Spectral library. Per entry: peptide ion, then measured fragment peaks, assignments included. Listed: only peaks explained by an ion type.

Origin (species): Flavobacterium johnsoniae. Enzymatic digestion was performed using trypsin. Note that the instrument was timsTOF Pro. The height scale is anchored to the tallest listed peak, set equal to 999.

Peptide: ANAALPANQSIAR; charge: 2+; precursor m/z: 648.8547
* 240.096 ... 19 b3-NH3
* 256.166 ... 20 int. AAL
* 257.124 ... 94 b3
* 311.132 ... 42 b4-NH3
* 328.158 ... 133 b4
* 370.212 ... 33 int. NAAL
* 396.224 ... 51 int. LPAN
* 413.250 ... 89 a5
* 424.219 ... 64 b5-NH3
* 441.245 ... 84 b5
* 446.273 ... 21 y4
* 574.329 ... 14 y5
* 688.375 ... 32 y6
* 759.413 ... 75 y7
* 839.446 ... 24 y8-NH3
* 856.464 ... 999 y8
* 969.549 ... 173 y9
* 1040.587 ... 69 y10
* 1111.624 ... 32 y11
Certainty: secure, 99%

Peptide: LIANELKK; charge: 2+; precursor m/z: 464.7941
* 227.177 ... 21 b2
* 242.186 ... 12 int. LK
* 244.093 ... 28 int. NE
* 298.209 ... 25 b3
* 315.129 ... 140 int. ANE
* 343.196 ... 20 y6-NH3^2
* 388.293 ... 40 y3
* 428.215 ... 63 int. IANE
* 499.331 ... 32 y4-H2O
* 541.294 ... 31 b5
* 631.377 ... 79 y5
* 702.414 ... 999 y6
* 815.499 ... 161 y7
Certainty: probable, 95%

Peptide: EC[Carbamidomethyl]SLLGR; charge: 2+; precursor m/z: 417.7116
* 328.194 ... 240 y3-NH3
* 345.224 ... 307 y3
* 458.303 ... 69 y4
* 527.335 ... 129 y5-H2O
* 528.318 ... 52 y5-NH3
* 545.337 ... 999 y5
* 705.371 ... 223 y6
Certainty: secure, 99%

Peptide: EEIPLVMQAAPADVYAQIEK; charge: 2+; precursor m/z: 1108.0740
* 211.143 ... 10 int. IP
* 324.230 ... 21 int. IPL
* 372.178 ... 22 b3
* 389.236 ... 25 y3
* 441.252 ... 43 int. PLVM
* 451.220 ... 18 b4-H2O
* 469.233 ... 19 b4
* 500.267 ... 17 y4-NH3
* 564.302 ... 21 b5-H2O
* 582.313 ... 73 b5
* 588.339 ... 46 y5
* 663.371 ... 41 b6-H2O
* 681.385 ... 203 b6
* 702.354 ... 10 y13^2
* 751.409 ... 27 y6
* 784.425 ... 15 a7
* 794.414 ... 11 b7-H2O
* 812.421 ... 90 b7
* 850.467 ... 18 y7
* 940.485 ... 55 b8
* 1011.506 ... 120 b9
* 1082.551 ... 129 b10
* 1099.044 ... 21 precursor-H2O^2
* 1133.584 ... 274 y10
* 1204.615 ... 139 y11
* 1275.665 ... 35 y12
* 1403.720 ... 30 y13
* 1534.771 ... 38 y14
* 1843.960 ... 632 y17
* 1957.049 ... 56 y18
* 2215.127 ... 999 precursor
Certainty: secure, 99%